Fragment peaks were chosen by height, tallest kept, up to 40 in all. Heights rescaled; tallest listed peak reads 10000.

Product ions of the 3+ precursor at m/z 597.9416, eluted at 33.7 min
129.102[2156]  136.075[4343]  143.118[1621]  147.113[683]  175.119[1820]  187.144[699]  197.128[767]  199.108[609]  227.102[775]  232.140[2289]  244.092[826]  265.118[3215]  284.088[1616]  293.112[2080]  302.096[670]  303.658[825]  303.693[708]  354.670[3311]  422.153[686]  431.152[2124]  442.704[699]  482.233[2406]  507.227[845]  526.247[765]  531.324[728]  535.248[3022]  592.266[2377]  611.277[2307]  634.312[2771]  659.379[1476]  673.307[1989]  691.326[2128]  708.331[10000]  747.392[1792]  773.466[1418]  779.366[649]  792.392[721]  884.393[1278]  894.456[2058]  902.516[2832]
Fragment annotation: 136.075 [immonium Y], 175.119 [y1], 199.108 [internal-PE-CO], 227.102 [internal-PE], 232.140 [y2], 244.092 [internal-NE], 265.118 [internal-EY-CO], 293.112 [internal-EY], 354.670 [y6^2], 442.704 [b7^2], 482.233 [y4], 507.227 [b8^2], 526.247 [b4], 592.266 [precursor-NH3^3], 611.277 [y5], 673.307 [b5], 708.331 [y6], 779.366 [y7]
Top hit: M[Oxidation]QIHFPNEAPEYSGR (near certain, 99%)
Calculated monoisotopic mass: 1790.8046 Da | Precursor error: -0.9 ppm | Share of listed intensity explained: 56% | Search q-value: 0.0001 | Neutral mass: 1790.803 Da | Residues whose order the peaks leave open: M1-H4, P6-N7, Y12-S13

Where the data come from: Sample source (organism): Burkholderia sp. H5.7(2011). Cell pellets lysed in SDS buffer with freeze-thaw and bead beating; SDS-PAGE lanes cut into four sections, in-gel trypsin digestion; nanoLC C18 60 min gradient, Q Exactive HF data-dependent MS/MS; three technical replicates. Proteins were digested with trypsin.